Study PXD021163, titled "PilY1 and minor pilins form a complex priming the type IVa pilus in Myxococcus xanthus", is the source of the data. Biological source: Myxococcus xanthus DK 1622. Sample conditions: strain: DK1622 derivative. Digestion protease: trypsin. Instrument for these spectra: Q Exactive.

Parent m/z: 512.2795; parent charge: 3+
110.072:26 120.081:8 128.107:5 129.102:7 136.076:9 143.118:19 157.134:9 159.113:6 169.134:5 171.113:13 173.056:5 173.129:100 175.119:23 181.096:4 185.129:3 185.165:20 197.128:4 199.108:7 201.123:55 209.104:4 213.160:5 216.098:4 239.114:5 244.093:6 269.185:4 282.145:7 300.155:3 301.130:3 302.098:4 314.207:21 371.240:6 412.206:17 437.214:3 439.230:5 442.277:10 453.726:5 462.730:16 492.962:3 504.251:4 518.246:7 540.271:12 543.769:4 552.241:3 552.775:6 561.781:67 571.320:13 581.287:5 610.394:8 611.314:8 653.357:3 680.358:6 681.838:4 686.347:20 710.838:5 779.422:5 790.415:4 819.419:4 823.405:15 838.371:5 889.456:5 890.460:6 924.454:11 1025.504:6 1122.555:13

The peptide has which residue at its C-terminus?
R, that is, arginine.

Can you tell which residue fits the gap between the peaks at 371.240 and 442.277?
Gap: 71.037 | Match: alanine (A) | Residue mass: 71.037

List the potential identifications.
SLLVPTTHDEAPVR (prob. 0.99)

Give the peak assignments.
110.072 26 imm(H)
120.081 8 ?
128.107 5 ?
129.102 7 ?
136.076 9 ?
143.118 19 ?
157.134 9 ?
159.113 6 ?
169.134 5 int. VP-CO
171.113 13 int. PT-CO
173.056 5 ?
173.129 100 a2
175.119 23 y1
181.096 4 int. PT-H2O
185.129 3 ?
185.165 20 int. LV-CO
197.128 4 int. VP
199.108 7 int. PT
201.123 55 b2
209.104 4 ?
213.160 5 int. LV
216.098 4 ?
239.114 5 int. TH
244.093 6 ?
269.185 4 ?
282.145 7 int. PTT-H2O
300.155 3 int. PTT
301.130 3 ?
302.098 4 ?
314.207 21 b3
371.240 6 y3
412.206 17 y7^2+
437.214 3 int. PTTH
439.230 5 ?
442.277 10 y4
453.726 5 y8-H2O^2+
462.730 16 y8^2+
492.962 3 ?
504.251 4 y9-H2O^2+
518.246 7 ?
540.271 12 ?
543.769 4 ?
552.241 3 int. PTTHD
552.775 6 y10-H2O^2+
561.781 67 y10^2+
571.320 13 y5
581.287 5 ?
610.394 8 ?
611.314 8 y11^2+
653.357 3 ?
680.358 6 ?
681.838 4 ?
686.347 20 y6
710.838 5 ?
779.422 5 ?
790.415 4 ?
819.419 4 ?
823.405 15 y7
838.371 5 ?
889.456 5 ?
890.460 6 ?
924.454 11 y8
1025.504 6 y9
1122.555 13 y10

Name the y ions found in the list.
y1, y3, y4, y5, y6, y7, y8, y9, y10 and y11.